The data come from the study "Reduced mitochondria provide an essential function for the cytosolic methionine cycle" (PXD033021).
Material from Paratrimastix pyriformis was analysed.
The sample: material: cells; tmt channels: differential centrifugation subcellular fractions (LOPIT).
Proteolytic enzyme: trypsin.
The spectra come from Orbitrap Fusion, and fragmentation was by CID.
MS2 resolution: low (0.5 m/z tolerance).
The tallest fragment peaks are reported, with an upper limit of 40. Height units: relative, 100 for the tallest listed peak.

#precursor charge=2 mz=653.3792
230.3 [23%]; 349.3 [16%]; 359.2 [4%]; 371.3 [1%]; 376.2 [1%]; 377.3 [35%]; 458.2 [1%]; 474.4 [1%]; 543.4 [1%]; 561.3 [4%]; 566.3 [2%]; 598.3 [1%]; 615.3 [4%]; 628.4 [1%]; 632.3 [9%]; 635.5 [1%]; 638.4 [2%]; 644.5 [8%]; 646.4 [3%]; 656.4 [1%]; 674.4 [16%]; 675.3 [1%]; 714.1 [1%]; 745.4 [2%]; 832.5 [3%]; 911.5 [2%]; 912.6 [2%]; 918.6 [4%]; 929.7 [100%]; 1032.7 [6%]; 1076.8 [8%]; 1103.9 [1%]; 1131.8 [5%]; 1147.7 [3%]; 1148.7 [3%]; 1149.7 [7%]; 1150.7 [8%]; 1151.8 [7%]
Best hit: [TMT6plex]-FPSLPFNVR - 0.99
PTMs: a TMT 6/10/11-plex tag on the N-terminus
Chemical formula: C60[13C]4H97N14[15N]O14
Monoisotopic mass: 1304.7444 Da
Bonds covered: 7 of 8
Taxon: Paratrimastix pyriformis
Observed mass: 1304.744 Da
Residues whose order the peaks leave open: P5-F6
Fragment ions: 632.3 y5 | 832.5 y7 | 929.7 y8 | 377.3 b1 | 561.3 b3 | 674.4 b4 | 918.6 b6 | 1032.7 b7 | 1131.8 b8 | 615.3 y5-NH3 | 349.3 a1 | 646.4 a4 | 644.5 precursor-H2O²⁺ | 675.3 b4 13C